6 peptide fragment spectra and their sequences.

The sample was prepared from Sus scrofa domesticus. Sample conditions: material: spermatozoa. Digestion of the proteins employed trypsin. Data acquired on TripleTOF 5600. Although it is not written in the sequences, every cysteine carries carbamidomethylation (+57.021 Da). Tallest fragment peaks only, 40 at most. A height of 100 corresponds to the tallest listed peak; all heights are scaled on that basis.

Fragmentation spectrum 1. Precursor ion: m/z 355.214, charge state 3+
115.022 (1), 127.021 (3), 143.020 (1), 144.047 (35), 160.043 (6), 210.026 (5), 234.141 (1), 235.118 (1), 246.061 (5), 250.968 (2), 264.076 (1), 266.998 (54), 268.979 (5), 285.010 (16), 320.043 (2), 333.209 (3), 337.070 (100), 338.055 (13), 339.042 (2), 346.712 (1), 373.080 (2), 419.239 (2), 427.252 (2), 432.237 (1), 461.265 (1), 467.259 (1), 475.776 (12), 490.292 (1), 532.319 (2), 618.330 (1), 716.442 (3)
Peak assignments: 234.141 (y2) | 333.209 (y3) | 419.239 (b4) | 427.252 (y8++) | 461.265 (y4) | 467.259 (y9-NH3++) | 475.776 (y9++) | 532.319 (b5) | 716.442 (y7)
Possible identities:
1. IPHAIAQVSK (confidence 0.90)
Explained intensity: 10%

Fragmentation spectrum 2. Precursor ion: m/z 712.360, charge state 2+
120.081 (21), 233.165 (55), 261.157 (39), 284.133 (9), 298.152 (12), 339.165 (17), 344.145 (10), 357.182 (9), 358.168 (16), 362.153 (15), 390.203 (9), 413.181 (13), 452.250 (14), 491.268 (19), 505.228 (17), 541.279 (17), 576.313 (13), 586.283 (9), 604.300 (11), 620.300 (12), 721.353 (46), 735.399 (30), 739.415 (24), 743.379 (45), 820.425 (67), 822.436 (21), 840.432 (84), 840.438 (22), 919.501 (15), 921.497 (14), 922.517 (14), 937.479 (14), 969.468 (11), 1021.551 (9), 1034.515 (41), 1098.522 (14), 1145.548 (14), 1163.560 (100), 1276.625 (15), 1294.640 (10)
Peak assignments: 120.081 (imm F) | 233.165 (a2) | 261.157 (b2) | 344.145 (internal EDV) | 390.203 (b3) | 491.268 (y4) | 505.228 (b4) | 586.283 (b5-H2O) | 604.300 (b5) | 620.300 (y5) | 721.353 (y6) | 820.425 (y7) | 919.501 (y8) | 1034.515 (y9) | 1145.548 (b10-H2O) | 1163.560 (b10) | 1276.625 (y11)
Possible identities:
1. FLEDVVTEMVNK (confidence 0.99)
Explained intensity: 53%

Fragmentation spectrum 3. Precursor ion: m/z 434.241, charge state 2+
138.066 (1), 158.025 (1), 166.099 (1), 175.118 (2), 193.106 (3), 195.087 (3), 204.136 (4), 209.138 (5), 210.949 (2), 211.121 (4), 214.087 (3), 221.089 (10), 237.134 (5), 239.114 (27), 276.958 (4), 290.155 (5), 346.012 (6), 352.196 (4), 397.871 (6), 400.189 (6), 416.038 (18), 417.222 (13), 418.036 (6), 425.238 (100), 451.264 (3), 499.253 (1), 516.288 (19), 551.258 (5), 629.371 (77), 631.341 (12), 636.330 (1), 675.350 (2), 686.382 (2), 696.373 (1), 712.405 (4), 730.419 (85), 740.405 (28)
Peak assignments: 175.118 (y1) | 211.121 (a2) | 239.114 (b2) | 352.196 (b3) | 400.189 (y4-NH3) | 417.222 (y4) | 425.238 (p-H2O++) | 451.264 (b4) | 516.288 (y5) | 629.371 (y6) | 675.350 (b7-H2O) | 712.405 (y7-H2O) | 730.419 (y7)
Possible identities:
1. HTLVGGQR (confidence 0.99)
Explained intensity: 72%

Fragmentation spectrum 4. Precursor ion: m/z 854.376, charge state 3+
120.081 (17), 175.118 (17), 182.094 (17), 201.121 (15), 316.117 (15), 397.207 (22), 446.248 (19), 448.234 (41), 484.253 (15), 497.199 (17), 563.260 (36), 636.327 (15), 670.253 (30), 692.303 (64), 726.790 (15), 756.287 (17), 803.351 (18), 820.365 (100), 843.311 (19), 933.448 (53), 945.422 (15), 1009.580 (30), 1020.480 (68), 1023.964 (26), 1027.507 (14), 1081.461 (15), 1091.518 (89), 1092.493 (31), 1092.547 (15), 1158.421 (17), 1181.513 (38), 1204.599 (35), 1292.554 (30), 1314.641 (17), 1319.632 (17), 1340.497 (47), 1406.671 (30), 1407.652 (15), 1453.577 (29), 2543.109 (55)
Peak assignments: 175.118 (y1) | 182.094 (b2-H2O) | 316.117 (internal AED) | 448.234 (y3) | 497.199 (b5-H2O) | 563.260 (y4) | 670.253 (b13-H2O++) | 692.303 (y5) | 726.790 (b14-H2O++) | 820.365 (y6) | 933.448 (y7) | 1020.480 (y8) | 1023.964 (y18++) | 1081.461 (y19++) | 1091.518 (y9) | 1181.513 (y21++) | 1204.599 (y10) | 1319.632 (y11) | 1340.497 (b13-NH3) | 1406.671 (y12) | 1453.577 (b14-NH3)
Possible identities:
1. QAAEDSATDHESDIASLQEDICR (confidence 0.99)
Explained intensity: 67%

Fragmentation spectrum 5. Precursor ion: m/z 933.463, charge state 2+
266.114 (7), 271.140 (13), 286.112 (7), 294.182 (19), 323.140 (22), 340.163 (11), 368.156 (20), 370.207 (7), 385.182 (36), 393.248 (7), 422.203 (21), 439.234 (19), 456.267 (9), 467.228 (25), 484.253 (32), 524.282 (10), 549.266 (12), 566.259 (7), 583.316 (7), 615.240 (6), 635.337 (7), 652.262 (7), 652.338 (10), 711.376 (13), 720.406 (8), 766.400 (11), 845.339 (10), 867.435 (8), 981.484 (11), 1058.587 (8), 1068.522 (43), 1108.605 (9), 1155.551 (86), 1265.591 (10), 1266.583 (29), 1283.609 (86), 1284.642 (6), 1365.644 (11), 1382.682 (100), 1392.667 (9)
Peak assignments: 271.140 (b3) | 286.112 (internal NGN) | 294.182 (y2) | 368.156 (b4-NH3) | 370.207 (internal GNVV) | 385.182 (b4) | 393.248 (y3) | 467.228 (b5-NH3) | 484.253 (b5) | 524.282 (y4) | 583.316 (b6) | 652.338 (y5) | 711.376 (b7) | 766.400 (y6) | 867.435 (y7) | 981.484 (y8) | 1068.522 (y9) | 1155.551 (y10) | 1265.591 (y11-H2O) | 1266.583 (y11-NH3) | 1283.609 (y11) | 1365.644 (y12-NH3) | 1382.682 (y12)
Possible identities:
1. VNGNVVQSSNTNQMVFK (confidence 0.99)
Explained intensity: 77%

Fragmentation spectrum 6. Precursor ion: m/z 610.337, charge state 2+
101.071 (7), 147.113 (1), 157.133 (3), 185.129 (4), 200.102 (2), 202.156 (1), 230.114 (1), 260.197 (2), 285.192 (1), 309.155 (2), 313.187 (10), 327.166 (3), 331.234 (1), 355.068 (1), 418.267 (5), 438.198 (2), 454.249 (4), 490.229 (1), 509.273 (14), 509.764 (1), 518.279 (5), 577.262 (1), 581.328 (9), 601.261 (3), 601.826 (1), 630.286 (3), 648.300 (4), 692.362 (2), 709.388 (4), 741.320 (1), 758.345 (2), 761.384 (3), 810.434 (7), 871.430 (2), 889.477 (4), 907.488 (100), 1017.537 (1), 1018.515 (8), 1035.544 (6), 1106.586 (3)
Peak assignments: 101.071 (imm Q) | 147.113 (y1) | 157.133 (a2) | 185.129 (b2) | 200.102 (internal AQ) | 230.114 (internal TQ) | 260.197 (y2) | 285.192 (a3) | 309.155 (internal QPT-H2O) | 313.187 (b3) | 327.166 (internal QPT) | 331.234 (y3) | 418.267 (y4) | 454.249 (y8++) | 490.229 (internal PTQY) | 509.273 (y9-H2O++) | 509.764 (y9-NH3++) | 518.279 (y9++) | 577.262 (internal PTQYS) | 581.328 (y5) | 601.826 (p-NH3++) | 648.300 (internal PTQYSA) | 692.362 (y6-NH3) | 709.388 (y6) | 810.434 (y7) | 871.430 (b8-H2O) | 889.477 (y8-H2O) | 907.488 (y8) | 1017.537 (y9-H2O) | 1018.515 (y9-NH3) | 1035.544 (y9) | 1106.586 (y10)
Possible identities:
1. LAQPTQYSAIK (confidence 0.99)
Explained intensity: 93%